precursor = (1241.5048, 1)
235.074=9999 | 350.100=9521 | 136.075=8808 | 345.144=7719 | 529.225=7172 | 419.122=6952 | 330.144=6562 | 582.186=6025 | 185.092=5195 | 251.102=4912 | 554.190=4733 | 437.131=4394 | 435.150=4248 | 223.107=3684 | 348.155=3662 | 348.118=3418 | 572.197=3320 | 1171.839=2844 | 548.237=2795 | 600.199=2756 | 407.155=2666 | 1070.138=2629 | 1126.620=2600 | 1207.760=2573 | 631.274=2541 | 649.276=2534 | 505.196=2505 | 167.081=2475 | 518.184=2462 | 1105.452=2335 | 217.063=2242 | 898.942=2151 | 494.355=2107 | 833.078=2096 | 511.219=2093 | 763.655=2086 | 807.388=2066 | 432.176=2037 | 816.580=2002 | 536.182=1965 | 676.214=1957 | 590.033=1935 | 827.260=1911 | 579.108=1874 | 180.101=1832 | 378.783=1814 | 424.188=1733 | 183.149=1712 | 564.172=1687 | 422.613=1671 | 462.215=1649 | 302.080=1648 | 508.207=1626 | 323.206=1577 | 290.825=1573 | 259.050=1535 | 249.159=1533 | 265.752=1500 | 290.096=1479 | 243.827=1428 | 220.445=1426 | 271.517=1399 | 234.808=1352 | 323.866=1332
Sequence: M(+15.99)SDSYLPSYY (confidence 0.99)
Elemental formula: C56H76N10O20S
Error: +1.4 ppm
Cleavages seen: 7 of 9
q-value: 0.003
Taxon: Homo sapiens
Stretches of unproven order: M1-S2
Fragment matches: 235.07 [b2], 350.10 [b3], 136.08 [Y immonium], 345.14 [y2], 529.23 [y4], 330.14 [int PSY-H2O], 582.19 [b5-H2O], 437.13 [b4], 348.16 [int PSY], 572.20 [a5], 600.20 [b5], 511.22 [y4-H2O], 432.18 [y3], 290.10 [int SDS]

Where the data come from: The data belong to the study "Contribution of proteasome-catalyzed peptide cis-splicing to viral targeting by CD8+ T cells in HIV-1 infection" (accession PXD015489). The specimen is from Homo sapiens. Conditions of this sample: strain: C8166; material: T cell line cells; treatment: HIV-1 IIIB infection; extract: HLA class I-bound peptides (W6/32 immunoprecipitation). Which protease was used? None; the peptides were measured undigested. Mass spectrometer: Orbitrap Fusion Lumos.